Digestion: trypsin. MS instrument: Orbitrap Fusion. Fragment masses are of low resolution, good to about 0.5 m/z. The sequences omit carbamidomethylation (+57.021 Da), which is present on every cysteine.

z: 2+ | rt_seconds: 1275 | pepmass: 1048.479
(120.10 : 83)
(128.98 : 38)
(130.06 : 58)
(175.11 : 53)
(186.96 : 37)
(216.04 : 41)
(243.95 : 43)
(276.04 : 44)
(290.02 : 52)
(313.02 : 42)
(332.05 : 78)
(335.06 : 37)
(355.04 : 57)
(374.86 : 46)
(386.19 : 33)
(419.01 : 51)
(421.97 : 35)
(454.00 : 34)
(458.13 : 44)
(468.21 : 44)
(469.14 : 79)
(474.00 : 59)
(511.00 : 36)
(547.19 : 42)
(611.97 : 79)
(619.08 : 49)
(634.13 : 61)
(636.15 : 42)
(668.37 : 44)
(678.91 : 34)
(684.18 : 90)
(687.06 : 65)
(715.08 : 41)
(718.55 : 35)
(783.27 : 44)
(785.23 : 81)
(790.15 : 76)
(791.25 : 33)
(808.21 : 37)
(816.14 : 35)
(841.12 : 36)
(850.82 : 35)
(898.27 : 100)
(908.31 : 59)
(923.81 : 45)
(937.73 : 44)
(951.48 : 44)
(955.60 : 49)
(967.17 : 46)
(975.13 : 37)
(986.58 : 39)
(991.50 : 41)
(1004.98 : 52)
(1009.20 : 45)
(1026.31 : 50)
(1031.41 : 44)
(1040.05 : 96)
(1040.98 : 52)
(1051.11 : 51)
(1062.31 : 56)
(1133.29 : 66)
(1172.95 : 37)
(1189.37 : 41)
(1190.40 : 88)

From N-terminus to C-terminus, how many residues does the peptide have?
Its length is 17 residues.

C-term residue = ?
K, lysine.

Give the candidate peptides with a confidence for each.
1. ECFQNEVYQLTSQHANK	99%

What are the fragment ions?
128.98 y1-18
290.02 b2
332.05 y3
419.01 b3-18
469.14 y4
684.18 y6
785.23 y7
790.15 b6-18
791.25 b6-18 isotope
808.21 b6
898.27 y8
1026.31 y9
1189.37 y10

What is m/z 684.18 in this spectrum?
Assignment for m/z 684.18: y6, i.e. the last 6 residues (SQHANK), charge 1+.